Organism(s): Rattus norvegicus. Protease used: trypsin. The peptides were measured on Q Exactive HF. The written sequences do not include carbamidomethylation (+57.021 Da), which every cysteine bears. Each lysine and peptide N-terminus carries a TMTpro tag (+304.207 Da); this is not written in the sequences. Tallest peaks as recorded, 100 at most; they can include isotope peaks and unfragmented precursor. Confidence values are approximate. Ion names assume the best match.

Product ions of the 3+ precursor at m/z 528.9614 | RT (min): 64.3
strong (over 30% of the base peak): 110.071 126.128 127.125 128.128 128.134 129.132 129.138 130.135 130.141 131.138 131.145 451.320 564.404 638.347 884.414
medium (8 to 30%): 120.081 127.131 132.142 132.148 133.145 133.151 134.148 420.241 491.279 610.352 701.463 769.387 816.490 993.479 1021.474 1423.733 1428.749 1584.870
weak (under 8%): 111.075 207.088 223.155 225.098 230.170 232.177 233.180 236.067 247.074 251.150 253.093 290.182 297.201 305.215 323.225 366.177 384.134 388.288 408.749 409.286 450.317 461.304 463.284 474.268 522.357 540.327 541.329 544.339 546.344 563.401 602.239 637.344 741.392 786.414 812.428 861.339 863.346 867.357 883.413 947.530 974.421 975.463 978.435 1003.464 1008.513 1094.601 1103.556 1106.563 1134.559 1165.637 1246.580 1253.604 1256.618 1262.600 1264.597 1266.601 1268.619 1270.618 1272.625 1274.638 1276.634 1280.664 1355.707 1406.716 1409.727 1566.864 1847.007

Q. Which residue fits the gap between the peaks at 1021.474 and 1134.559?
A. The match is leucine or isoleucine (L/I): gap 113.085, residue mass 113.084.

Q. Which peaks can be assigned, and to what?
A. {"451.320": "y1", "564.404": "y2", "701.463": "y3", "816.490": "y4", "408.749": "y4 2+", "947.530": "y5", "474.268": "y5 2+", "1094.601": "y6", "1165.637": "y7", "420.241": "b1", "491.279": "b2", "638.347": "b3", "769.387": "b4", "884.414": "b5", "1021.474": "b6", "1134.559": "b7", "1003.464": "b6-H2O", "463.284": "a2", "610.352": "a3", "741.392": "a4", "993.479": "a6", "1106.563": "a7", "1584.870": "precursor", "223.155": "internal HL-CO", "225.098": "internal DH-CO", "247.074": "internal MD", "251.150": "internal HL", "253.093": "internal DH", "366.177": "internal DHL", "384.134": "internal MDH", "110.071": "immonium H", "120.081": "immonium F", "305.215": "tag ion", "126.128": "tag reporter", "127.125": "tag reporter", "127.131": "tag reporter", "128.128": "tag reporter", "128.134": "tag reporter", "129.132": "tag reporter", "129.138": "tag reporter", "130.135": "tag reporter", "130.141": "tag reporter", "131.138": "tag reporter", "131.145": "tag reporter", "132.142": "tag reporter", "132.148": "tag reporter", "133.145": "tag reporter", "133.151": "tag reporter", "134.148": "tag reporter", "111.075": "immonium H iso1"}

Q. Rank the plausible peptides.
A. DAFMDHLK (0.99)

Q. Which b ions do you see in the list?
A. b1, b2, b3, b4, b5, b6 and b7.

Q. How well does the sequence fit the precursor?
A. The deviation from the calculated m/z of 528.9615 is -0.2 ppm.

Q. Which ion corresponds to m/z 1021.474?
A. m/z 1021.474: b6, the first 6 residues (DAFMDH), charge 1+.